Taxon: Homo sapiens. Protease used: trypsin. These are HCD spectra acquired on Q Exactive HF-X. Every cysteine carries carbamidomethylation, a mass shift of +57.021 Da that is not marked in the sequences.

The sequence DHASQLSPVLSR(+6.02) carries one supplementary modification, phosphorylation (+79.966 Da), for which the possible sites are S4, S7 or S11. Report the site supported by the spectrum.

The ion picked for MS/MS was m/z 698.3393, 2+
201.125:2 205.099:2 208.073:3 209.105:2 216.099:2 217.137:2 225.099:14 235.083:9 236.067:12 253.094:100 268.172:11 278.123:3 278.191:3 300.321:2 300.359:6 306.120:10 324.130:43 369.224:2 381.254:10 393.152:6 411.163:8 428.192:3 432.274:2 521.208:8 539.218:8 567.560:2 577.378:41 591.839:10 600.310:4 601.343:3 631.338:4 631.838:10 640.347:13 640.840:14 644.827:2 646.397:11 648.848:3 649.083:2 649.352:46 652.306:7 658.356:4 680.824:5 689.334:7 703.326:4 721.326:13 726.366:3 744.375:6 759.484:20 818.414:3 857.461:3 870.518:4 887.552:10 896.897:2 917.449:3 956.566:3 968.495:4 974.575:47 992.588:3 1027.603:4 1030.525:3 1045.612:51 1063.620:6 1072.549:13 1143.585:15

With the modification at S7, the peptide reads DHASQLS(+79.97)PVLSR(+6.02). There is a fit between b4 at 411.163, b5 at 539.218 and b6 at 652.306 and S7, and none between b4 at 411.163, b5 at 539.218 and b6 at 652.306 and S4. Ion(s) y2 at 268.172, y3 at 381.254 and y5 at 577.378: match for S7, no match for S11.

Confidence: confident, 99%
Ion assignments: y2 +SR(+6.02) (268.172), y3 +L (381.254), y5 +PV (577.378), y6 +S(+79.97) (744.375), y7 +L (857.461), y9 +SQ (1072.549), y10 +A (1143.585), b2 +DH (253.094), b3 +A (324.130), b4 +S (411.163), b5 +Q (539.218), b6 +L (652.306), y6-H3PO4 (646.397), y6-H2O (726.366), y7-H3PO4 (759.484), y8-NH3 (968.495), y9-H3PO4 (974.575), y10-H3PO4 (1045.612), y11-H3PO4 2+ (591.839), b2-H2O (235.083), b3-H2O (306.120), b4-H2O (393.152), b5-H2O (521.208), b7-H3PO4 (721.326), b9-H3PO4 (917.449), b10-H3PO4 (1030.525), a2 (225.099), precursor-H3PO4 2+ (649.352), precursor-H2O 2+ (689.334), int LS (201.125), int HA (209.105), int SQ (216.099)